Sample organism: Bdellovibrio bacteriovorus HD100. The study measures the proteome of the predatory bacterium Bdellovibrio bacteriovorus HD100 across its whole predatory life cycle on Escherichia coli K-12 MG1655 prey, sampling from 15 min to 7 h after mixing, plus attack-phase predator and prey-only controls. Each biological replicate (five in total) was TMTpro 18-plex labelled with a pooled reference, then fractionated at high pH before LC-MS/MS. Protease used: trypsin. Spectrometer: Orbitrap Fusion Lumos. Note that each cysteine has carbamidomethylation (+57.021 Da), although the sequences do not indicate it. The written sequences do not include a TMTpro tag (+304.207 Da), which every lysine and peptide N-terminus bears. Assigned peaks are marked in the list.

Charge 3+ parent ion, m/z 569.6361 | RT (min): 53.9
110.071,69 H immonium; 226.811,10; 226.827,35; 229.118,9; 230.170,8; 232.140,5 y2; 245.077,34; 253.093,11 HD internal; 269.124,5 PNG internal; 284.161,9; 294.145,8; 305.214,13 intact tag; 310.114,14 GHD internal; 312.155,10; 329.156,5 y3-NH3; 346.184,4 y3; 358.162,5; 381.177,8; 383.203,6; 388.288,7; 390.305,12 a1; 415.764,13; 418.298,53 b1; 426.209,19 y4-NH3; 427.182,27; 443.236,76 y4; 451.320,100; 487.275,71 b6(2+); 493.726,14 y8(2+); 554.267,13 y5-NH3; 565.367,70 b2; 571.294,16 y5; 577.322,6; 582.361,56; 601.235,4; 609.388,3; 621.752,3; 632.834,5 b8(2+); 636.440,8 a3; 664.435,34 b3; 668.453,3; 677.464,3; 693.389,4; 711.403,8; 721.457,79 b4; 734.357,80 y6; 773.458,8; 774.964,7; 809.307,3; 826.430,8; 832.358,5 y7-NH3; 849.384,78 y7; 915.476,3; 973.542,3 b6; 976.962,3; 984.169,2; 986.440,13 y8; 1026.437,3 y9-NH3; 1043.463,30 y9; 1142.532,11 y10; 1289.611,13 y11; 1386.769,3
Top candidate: IFVGHDYQPNGR (prob. 99%)
Formula: C71[13C]7H116N20[15N]2O21
Monoisotopic mass: 1705.8861 Da
Precursor error: +0.2 ppm
Matched intensity: 67%
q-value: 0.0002